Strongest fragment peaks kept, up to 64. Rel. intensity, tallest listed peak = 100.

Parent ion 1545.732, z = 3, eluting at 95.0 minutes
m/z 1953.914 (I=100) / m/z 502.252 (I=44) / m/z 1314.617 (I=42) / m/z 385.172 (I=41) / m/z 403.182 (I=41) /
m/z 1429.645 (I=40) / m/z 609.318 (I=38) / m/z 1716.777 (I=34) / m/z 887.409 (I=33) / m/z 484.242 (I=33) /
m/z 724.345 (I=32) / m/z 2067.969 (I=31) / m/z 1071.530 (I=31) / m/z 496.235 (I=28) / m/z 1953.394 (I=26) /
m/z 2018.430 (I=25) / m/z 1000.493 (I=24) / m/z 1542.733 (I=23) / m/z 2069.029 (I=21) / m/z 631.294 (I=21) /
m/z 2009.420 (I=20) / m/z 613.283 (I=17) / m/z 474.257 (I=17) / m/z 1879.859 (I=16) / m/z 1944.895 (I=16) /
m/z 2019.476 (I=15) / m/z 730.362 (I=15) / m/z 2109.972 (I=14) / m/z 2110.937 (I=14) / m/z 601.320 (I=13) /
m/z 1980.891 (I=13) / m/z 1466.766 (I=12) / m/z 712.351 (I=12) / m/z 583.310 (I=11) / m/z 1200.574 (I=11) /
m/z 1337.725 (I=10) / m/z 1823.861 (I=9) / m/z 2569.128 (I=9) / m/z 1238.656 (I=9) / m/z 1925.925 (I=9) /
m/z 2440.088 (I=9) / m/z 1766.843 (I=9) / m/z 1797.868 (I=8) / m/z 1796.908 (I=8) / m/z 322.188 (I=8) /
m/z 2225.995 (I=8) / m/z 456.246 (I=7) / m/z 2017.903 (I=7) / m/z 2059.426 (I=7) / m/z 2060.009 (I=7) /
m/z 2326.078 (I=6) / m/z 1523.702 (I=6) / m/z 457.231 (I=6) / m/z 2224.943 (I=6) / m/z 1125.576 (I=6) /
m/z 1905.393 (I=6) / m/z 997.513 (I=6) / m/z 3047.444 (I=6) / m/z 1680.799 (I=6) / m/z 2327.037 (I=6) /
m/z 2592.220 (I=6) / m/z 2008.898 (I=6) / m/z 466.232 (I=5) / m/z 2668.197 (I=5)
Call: VSDTVVEPYNATLSIHQLVENTDETYC[+71.0371]IDNEALYDIC[+71.0371]FR
Assignment confidence: confident
Could also be: -
Modifications: propionamide on C27 and propionamide on C37
Bonds covered: 19 of 38
Protein: Tubulin beta-3 chain (TUBB3, Q13509)
Protein positions: 175-213
Measured neutral mass: 4634.174 Da
Residues the ladder does not order: V1-T4, P8-T22, D23-E24, F38-R39
Ion assignments: 322.188 (y2), 496.235 (y3), 609.318 (y4), 724.345 (y5), 887.409 (y6), 1000.493 (y7), 1071.530 (y8), 1200.574 (y9), 1314.617 (y10), 1429.645 (y11), 1542.733 (y12), 1716.777 (y13), 1879.859 (y14), 1980.891 (y15), 2224.943 (y17), 1953.394 (y32++), 403.182 (b4), 502.252 (b5), 601.320 (b6), 730.362 (b7), 1944.895 (y32-NH3++), 2009.420 (y33-NH3++), 385.172 (b4-H2O), 484.242 (b5-H2O), 583.310 (b6-H2O), 712.351 (b7-H2O), 474.257 (a5), 456.246 (int. LVEN)

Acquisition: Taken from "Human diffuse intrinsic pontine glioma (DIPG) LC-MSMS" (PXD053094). Biological source: Homo sapiens. Sample details: material: anti-Flag immunoprecipitate from whole-cell lysate; extract: Flag affinity pull-down, SDS-PAGE gel bands. The peptides result from digestion with trypsin. Acquisition: HCD on Q Exactive HF.